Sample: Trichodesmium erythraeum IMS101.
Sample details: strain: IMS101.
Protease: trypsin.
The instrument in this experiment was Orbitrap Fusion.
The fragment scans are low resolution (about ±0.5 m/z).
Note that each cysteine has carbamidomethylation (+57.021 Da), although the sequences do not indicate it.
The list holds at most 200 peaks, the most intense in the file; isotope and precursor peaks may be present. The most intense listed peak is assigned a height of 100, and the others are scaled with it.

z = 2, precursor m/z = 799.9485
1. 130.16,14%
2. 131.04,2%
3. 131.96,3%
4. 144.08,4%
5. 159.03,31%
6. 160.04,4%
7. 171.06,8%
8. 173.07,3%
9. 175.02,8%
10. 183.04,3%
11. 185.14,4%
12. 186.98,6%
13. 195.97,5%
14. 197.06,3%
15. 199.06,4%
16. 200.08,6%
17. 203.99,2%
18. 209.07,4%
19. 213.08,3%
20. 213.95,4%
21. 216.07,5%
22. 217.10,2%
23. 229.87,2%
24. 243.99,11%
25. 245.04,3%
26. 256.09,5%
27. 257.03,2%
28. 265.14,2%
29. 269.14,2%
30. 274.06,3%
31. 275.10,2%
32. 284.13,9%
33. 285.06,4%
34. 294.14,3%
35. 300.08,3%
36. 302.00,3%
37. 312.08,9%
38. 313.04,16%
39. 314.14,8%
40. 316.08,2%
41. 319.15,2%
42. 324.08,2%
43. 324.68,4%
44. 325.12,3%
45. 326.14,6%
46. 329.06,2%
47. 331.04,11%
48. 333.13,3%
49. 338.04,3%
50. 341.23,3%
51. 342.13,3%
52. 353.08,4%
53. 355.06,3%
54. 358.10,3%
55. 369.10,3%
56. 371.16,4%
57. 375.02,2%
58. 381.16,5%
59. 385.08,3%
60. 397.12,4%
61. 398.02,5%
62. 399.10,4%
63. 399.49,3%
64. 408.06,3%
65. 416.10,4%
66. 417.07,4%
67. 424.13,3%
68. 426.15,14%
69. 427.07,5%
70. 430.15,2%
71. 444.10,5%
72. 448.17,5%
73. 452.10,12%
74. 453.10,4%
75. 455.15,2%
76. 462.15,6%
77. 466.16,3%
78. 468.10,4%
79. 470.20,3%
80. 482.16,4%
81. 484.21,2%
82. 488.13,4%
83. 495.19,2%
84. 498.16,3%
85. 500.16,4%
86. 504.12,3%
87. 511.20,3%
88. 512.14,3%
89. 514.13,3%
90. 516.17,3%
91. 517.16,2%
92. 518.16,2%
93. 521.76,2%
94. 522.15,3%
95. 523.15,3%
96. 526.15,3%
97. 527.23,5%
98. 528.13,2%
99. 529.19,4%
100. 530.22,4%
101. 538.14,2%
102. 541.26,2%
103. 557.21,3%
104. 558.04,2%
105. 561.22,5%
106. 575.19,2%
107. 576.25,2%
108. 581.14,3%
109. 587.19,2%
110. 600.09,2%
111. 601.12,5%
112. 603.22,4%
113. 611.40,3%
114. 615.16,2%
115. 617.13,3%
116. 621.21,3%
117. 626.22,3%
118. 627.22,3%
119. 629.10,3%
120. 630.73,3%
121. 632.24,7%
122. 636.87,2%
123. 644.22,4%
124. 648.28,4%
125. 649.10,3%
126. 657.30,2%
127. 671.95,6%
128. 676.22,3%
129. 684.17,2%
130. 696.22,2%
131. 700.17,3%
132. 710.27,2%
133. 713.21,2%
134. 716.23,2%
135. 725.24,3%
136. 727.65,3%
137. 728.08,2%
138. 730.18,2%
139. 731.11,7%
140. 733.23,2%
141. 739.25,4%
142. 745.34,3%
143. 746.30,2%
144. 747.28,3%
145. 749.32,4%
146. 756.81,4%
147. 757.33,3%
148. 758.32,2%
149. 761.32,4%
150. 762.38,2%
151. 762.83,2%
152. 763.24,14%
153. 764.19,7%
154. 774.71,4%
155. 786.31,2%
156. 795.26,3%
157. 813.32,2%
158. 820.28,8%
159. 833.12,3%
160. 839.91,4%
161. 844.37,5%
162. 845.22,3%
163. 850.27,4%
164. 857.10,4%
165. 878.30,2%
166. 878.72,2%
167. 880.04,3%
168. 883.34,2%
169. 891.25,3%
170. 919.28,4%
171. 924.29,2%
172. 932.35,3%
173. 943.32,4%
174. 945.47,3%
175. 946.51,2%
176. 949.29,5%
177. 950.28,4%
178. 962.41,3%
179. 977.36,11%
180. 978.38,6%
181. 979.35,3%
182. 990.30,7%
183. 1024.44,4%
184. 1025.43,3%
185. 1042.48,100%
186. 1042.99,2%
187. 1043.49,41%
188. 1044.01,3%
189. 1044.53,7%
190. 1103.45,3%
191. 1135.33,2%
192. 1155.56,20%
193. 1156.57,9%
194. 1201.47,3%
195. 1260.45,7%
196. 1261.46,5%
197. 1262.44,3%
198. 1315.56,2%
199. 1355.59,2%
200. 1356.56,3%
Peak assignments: 175.02 (y1), 417.07 (y3), 516.17 (y4), 644.22 (y5), 757.33 (y6), 844.37 (y7), 945.47 (y8), 1042.48 (y9), 1155.56 (y10), 243.99 (b2), 331.04 (b3), 444.10 (b4), 557.21 (b5), 313.04 (b3-H2O), 426.15 (b4-H2O), 216.07 (a2), 416.10 (a4), 529.19 (a5), 159.03 (immonium W), 427.07 (b4-H2O M+1), 845.22 (y7 M+1), 946.51 (y8 M+1), 1156.57 (y10 M+1)
Call: GWSILPTSIQVLER
How sure: 0.99
PTMs: none | Elemental formula: C73H119N19O21 | Precursor error: -0.2 ppm | Matched intensity: 29% | Bond coverage: 11 of 13 | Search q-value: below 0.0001 | Taxon: Trichodesmium erythraeum | Precursor neutral mass: 1597.882 Da | Order taken from the database: G1-W2, L12-E13